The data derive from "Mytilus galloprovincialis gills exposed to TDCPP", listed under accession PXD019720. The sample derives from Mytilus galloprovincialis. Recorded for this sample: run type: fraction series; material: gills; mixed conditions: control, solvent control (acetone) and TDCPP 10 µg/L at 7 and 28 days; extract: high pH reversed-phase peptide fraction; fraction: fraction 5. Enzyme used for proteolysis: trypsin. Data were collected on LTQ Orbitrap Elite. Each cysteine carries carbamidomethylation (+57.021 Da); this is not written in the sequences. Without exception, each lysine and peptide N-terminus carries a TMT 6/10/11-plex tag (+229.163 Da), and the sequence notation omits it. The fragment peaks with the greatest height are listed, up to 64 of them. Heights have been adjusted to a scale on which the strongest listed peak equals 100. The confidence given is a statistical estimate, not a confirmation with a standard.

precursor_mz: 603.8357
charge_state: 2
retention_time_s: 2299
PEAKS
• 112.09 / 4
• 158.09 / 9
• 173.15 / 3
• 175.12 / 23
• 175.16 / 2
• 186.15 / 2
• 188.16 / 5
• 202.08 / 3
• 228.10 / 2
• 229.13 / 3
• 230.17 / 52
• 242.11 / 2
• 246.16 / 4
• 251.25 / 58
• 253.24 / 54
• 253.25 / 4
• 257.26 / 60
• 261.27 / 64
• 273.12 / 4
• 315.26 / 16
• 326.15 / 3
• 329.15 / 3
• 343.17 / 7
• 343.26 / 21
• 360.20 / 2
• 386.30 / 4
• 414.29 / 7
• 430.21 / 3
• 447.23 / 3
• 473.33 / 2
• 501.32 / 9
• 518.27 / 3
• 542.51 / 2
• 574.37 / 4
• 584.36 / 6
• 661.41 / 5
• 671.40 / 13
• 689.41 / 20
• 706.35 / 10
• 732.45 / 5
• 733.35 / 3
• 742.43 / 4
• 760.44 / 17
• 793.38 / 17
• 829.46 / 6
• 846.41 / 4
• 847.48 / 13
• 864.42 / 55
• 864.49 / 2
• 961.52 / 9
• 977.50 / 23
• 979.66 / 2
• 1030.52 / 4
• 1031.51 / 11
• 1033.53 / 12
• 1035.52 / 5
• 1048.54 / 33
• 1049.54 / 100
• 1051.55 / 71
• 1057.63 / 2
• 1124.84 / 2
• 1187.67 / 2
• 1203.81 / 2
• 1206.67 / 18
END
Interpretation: LASTSASNAR (very high)
Elemental formula: C46[13C]4H88N15[15N]O18
Precursor mass error: +0.1 ppm
Intensity explained: 41%
From protein: Drebrin-like protein (MGAL_10B017490, A0A8B6H197)
Taxon: Mytilus galloprovincialis
Neutral mass: 1205.657 Da
Peak assignments:
112.09: immonium R-NH3
158.09: y1-NH3
175.12: y1
229.13: y2-NH3
230.17: intact tag
246.16: y2
273.12: internal ASN
315.26: a1
343.17: y3-NH3
343.26: b1
360.20: y3
386.30: a2
414.29: b2
430.21: y4-NH3
447.23: y4
473.33: a3
501.32: b3
518.27: y5
584.36: b4-H2O
661.41: a5
671.40: b5-H2O
689.41: b5
706.35: y7
732.45: a6
742.43: b6-H2O
760.44: b6
793.38: y8
829.46: b7-H2O
846.41: y9-H2O
847.48: b7
864.42: y9
961.52: b8
1206.67: p